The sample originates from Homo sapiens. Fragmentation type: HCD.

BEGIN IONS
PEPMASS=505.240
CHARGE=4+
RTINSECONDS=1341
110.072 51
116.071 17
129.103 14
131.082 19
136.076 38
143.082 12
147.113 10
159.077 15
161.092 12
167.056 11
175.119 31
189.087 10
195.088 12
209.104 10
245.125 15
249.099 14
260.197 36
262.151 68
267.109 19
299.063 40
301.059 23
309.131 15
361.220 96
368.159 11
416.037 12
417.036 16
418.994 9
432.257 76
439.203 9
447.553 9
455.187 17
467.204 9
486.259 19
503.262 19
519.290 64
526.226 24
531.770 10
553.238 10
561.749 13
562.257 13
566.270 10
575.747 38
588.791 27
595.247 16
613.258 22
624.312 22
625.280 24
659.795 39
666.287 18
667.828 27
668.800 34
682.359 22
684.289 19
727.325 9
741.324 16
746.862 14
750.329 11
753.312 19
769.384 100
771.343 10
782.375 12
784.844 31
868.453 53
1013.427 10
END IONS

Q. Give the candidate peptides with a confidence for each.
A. STEHASASANGHVSYSAVSR
Conf.: very strong, 99%

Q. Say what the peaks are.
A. 110.07 imm H, 131.08 AS-CO internal, 136.08 imm Y, 159.08 AS internal, 161.09 a2, 175.12 y1, 189.09 b2, 195.09 GH internal, 209.10 HA internal, 245.13 y2-NH3, 249.10 EH-H2O internal, 262.15 y2, 267.11 EH internal, 309.13 NGH internal, 361.22 y3, 368.16 TEH internal, 432.26 y4, 455.19 b4, 503.26 y9++, 519.29 y5, 526.23 b5, 531.77 y10++, 575.75 b12++, 588.79 y11++, 595.25 b6-H2O, 613.26 b6, 624.31 y12++, 625.28 b13++, 659.80 b14-H2O++, 666.29 b7-H2O, 667.83 y13++, 668.80 b14++, 682.36 y6, 684.29 b7, 741.32 b15-H2O++, 746.86 y15++, 750.33 b15++, 753.31 b8-H2O, 769.38 y7, 782.38 y16++, 784.84 b16-H2O++, 868.45 y8, 1013.43 b11

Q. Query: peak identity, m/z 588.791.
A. The ion at m/z 588.791 is y11++, corresponding to the last 11 residues (NGHVSYSAVSR), charge 2+.

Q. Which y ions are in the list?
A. y1, y2, y3, y4, y5, y6, y7, y8, y9, y10, y11, y12, y13, y15 and y16.